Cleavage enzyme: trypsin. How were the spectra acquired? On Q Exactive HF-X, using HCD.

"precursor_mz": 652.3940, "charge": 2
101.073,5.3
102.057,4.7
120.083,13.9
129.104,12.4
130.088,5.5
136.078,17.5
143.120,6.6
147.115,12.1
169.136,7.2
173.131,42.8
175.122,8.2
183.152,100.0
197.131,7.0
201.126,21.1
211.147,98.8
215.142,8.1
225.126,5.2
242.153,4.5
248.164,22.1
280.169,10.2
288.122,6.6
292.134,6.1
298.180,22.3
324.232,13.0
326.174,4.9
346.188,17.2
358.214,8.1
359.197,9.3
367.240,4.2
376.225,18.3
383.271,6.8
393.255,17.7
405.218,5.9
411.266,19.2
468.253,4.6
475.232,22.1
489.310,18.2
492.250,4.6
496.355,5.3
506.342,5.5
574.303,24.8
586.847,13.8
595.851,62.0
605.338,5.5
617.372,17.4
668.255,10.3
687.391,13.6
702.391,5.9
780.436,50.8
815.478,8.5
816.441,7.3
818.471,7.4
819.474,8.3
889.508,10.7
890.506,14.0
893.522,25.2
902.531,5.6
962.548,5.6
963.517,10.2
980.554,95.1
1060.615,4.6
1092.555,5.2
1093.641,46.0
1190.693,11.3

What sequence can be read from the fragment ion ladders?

The 2+ precursor ion, m/z 652.3940, has neutral mass 1302.773 Da.

y series, C-terminal residue first, counted from water plus a proton (19.018):
y1 147.115: +128.097 = K
y2 248.164: +101.049 = T
y3 376.225: +128.061 = Q
y4 489.310: +113.085 = L/I
y5 617.372: +128.062 = Q
y6 780.436: +163.064 = Y
y7 893.522: +113.086 = L/I
y8 980.554: +87.032 = S
y9 1093.641: +113.087 = L/I
y10 1190.693: +97.052 = P
From the final y ion to the whole peptide (MH+): 113.09 = L/I

b series, read from the N-terminus, beginning at a proton (1.007):
b2 211.147: +210.140 = maybe L/I + P; order not shown
b3 324.232: +113.085 = L/I
b4 411.266: +87.034 = S
b? 815.478: +404.212 = a gap that this step does not resolve

LPLSLYQIQTK matches; calculated mass 1302.755 Da. Caveat: nothing in these steps tells L from I.

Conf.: 99%
Explained peaks: 183.152 [a(2)], 211.147 [b(2)], 980.554 [y(8)], 595.851 [y(10)^2], 780.436 [y(6)], 1093.641 [y(9)], 173.131 [internal-LS-CO], 893.522 [y(7)], 298.180 [internal-PLS], 248.164 [y(2)], 201.126 [internal-LS], 411.266 [b(4)], 376.225 [y(3)], 489.310 [y(4)], 393.255 [b(4)-H2O], 136.078 [Imm-Y], 617.372 [y(5)], 586.847 [y(10)-H2O^2], 324.232 [b(3)], 129.104 [y(1)-H2O], 147.115 [y(1)], 1190.693 [y(10)], 280.169 [internal-PLS-H2O], 359.197 [y(3)-NH3], 815.478 [b(7)], 358.214 [y(3)-H2O], 383.271 [a(4)], 292.134 [internal-YQ], 405.218 [internal-LYQ], 702.391 [internal-PLSLYQ], 962.548 [y(8)-H2O], 506.342 [b(5)-H2O], 130.088 [y(1)-NH3], 101.073 [Imm-Q], 492.250 [internal-SLYQ], 242.153 [internal-QI]